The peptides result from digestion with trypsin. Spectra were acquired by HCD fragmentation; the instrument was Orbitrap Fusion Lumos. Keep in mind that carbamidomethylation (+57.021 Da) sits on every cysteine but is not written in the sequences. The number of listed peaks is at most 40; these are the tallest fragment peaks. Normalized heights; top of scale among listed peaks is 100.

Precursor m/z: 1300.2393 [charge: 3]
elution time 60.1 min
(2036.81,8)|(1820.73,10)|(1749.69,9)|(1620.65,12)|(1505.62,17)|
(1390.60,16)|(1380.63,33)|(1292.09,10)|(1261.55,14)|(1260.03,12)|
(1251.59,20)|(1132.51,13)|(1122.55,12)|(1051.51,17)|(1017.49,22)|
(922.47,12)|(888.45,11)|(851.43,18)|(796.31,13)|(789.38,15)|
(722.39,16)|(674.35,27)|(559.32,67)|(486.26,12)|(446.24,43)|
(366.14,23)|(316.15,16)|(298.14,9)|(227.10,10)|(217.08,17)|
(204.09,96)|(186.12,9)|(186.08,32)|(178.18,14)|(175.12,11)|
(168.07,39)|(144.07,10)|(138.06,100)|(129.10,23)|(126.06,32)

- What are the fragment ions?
  175.12 is y1; 446.24 is y4; 559.32 is y5; 674.35 is y6; 789.38 is y7; 888.45 is y8; 1017.49 is y9; 1132.51 is y10; 1261.55 is y11; 1390.60 is y12; 1505.62 is y13; 1620.65 is y14; 1749.69 is y15; 1820.73 is y16; 2036.81 is y18; 1260.03 is y23++; 217.08 is b2; 316.15 is b3; 486.26 is b5; 722.39 is b7; 851.43 is b8; 922.47 is b9; 1051.51 is b10; 1122.55 is b11; 1251.59 is b12; 1380.63 is b13; 298.14 is b3-H2O; 186.12 is int. GK; 227.10 is int. EP

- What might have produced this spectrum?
  TDVLGVHEAEAEEPEAGKSEAEDDEEDEVDDLPSSR (very strong)

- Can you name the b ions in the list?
  b2, b3, b5, b7, b8, b9, b10, b11, b12 and b13.

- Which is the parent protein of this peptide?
  Kinase suppressor of Ras 1 (Ksr1, Q61097, Mus musculus), residues 500 to 535.

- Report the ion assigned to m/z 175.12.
  m/z: 175.12 | Ion: y1 | Description: the last residue (R), charge 1+

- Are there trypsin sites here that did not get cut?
  The number of missed sites is 1: after K18.